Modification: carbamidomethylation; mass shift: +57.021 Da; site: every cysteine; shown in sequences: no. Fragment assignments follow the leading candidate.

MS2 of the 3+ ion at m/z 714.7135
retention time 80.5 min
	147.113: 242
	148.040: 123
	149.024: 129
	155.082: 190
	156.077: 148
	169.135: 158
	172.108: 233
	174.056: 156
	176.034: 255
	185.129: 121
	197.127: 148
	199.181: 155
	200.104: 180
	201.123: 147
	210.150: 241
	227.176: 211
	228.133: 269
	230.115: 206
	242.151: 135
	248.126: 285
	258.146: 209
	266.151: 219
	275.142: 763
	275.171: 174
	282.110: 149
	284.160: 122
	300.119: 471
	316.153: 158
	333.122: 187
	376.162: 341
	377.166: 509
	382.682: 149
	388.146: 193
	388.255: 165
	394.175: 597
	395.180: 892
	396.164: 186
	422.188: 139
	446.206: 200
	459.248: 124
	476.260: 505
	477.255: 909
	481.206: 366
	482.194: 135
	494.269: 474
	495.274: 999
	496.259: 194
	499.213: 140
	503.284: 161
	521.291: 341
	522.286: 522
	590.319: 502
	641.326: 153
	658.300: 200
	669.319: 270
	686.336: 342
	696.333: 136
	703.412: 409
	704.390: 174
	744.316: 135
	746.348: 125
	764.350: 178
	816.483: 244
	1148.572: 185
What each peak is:
y(5) 590.32
int. PSD 300.12
y(6) 703.41
b(5)-H2O 481.21
y(7) 816.48
y(1) 147.11
a(2) 172.11
int. PVS-H2O 266.15
y(2)-NH3 258.15
int. LNW[Dioxidation] 446.21
y(9) 1148.57
b(2) 200.10
b(8)-H2O 764.35
y(2) 275.17
y(3) 388.26
y(4) 503.28
int. LSD 316.15
int. PSD-H2O 282.11
b(5) 499.21
b(5)-NH3 482.19
int. PVS 284.16
Suggested sequence: QAPSDPVSVLNW[Dioxidation]LLSDLQK, 85%
Mods: dioxidation on W12; Theoretical neutral mass: 2141.1004 Da; Intensity explained: 28%; Bond coverage: 10 of 18; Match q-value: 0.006; From protein: A-kinase anchor protein 4 (AKAP4, Q5JQC9); Residues: 102-120; Protein's organism: Homo sapiens; Order not fixed by the main ion series: Q1-A2, P3-D5, P6-L10, N11-W12

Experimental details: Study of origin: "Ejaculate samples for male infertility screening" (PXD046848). Sample species: Homo sapiens. The study compares the proteome of whole ejaculate with the proteomes of seminal plasma and spermatozoa separated from the same ejaculate. The aim is to judge whether ejaculate can serve as a simple specimen for protein markers of male fertility. Semen came from three healthy normozoospermic fertile donors; each fraction was measured by label-free shotgun proteomics with technical replicate injections. Ejaculate split; centrifugation separated seminal plasma and PBS-washed spermatozoa. SDS lysis, 1D-gel concentration, in-gel trypsin digestion. Nano-LC (Ultimate 3000) on a Q Exactive HF Orbitrap, label-free shotgun. Experimental condition: material: spermatozoa; clinical group: healthy normozoospermic fertile. For digestion, trypsin was used. Spectra from Q Exactive HF.